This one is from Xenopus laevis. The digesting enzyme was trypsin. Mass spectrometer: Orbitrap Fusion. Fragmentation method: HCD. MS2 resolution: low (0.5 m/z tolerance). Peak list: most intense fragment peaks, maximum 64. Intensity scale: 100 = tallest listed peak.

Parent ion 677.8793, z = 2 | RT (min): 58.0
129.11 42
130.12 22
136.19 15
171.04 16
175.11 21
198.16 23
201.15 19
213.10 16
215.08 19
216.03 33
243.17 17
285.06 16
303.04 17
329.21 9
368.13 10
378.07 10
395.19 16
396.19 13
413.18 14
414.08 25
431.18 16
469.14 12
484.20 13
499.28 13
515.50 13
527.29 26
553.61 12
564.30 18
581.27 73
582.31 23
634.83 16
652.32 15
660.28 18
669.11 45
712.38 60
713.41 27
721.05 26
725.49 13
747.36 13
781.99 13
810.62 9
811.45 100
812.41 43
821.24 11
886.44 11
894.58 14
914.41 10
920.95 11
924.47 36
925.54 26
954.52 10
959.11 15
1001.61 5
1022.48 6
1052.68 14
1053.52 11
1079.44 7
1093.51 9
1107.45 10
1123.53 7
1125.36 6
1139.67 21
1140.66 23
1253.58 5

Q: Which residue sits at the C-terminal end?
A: Residue: arginine (R).

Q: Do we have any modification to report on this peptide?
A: No modification to report.

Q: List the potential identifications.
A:
* QSSQIVMPPLVR: 0.99

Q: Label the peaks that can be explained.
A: 811.45: y7, 581.27: y5, 712.38: y6, 669.11: p-H2O(2+), 812.41: y7 isotope, 924.47: y8, 216.03: b2, 713.41: y6 isotope, 527.29: b5-NH3 or y9(2+), 925.54: y8 isotope, 414.08: b4-NH3, 582.31: y5 isotope, 175.11: y1, 1139.67: y10, 564.30: y5-NH3, 303.04: b3, 285.06: b3-H2O, 431.18: b4, 413.18: b4-H2O, 1052.68: y9, 484.20: y4, 1053.52: y9 isotope

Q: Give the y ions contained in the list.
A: y1, y4, y5, y6, y7, y8, y9 and y10.